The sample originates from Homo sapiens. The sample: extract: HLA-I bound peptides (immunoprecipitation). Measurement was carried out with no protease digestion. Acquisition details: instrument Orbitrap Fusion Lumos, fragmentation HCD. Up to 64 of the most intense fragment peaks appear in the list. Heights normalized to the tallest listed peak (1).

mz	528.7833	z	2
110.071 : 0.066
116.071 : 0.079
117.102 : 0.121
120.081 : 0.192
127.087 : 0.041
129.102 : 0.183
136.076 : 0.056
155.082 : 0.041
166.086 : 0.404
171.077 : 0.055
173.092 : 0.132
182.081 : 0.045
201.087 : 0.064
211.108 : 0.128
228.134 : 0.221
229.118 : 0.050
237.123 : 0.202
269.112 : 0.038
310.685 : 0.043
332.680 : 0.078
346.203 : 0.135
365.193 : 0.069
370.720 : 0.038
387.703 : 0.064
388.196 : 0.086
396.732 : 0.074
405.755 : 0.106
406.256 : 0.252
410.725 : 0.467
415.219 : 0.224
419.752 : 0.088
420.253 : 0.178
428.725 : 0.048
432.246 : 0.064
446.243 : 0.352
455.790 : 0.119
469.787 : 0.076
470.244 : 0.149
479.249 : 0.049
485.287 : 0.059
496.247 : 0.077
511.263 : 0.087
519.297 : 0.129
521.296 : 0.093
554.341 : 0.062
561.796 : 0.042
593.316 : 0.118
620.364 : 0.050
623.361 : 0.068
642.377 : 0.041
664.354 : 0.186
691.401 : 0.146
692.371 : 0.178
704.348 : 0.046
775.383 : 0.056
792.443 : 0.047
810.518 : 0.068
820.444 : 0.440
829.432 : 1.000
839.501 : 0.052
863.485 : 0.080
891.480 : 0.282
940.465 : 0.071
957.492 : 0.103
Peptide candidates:
- VQHRVAEAF: almost certain
Modified residues: none
Formula: C47H73N15O13
Monoisotopic mass: 1055.5512 Da
Explained intensity: 64%
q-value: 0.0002
Protein: Hyaluronidase-1 (HYAL1, Q12794)
Organism: Homo sapiens
Fragment annotation:
- imm. H, 110.07
- imm. F, 120.08
- y1, 166.09
- int(AE-28), 173.09
- int(AE), 201.09
- b2-17, 211.11
- b2, 228.13
- y2, 237.12
- b5^2+, 310.69
- b6^2+, 346.20
- b3, 365.19
- b7^2+, 410.73
- y7^2+, 415.22
- b8^2+, 446.24
- y8-18^2+, 470.24
- y8^2+, 479.25
- b4, 521.30
- b5, 620.36
- b6, 691.40
- y6, 692.37
- a7, 792.44
- b7, 820.44
- y7, 829.43
- a8, 863.49
- b8, 891.48
- y8-17, 940.47
- y8, 957.49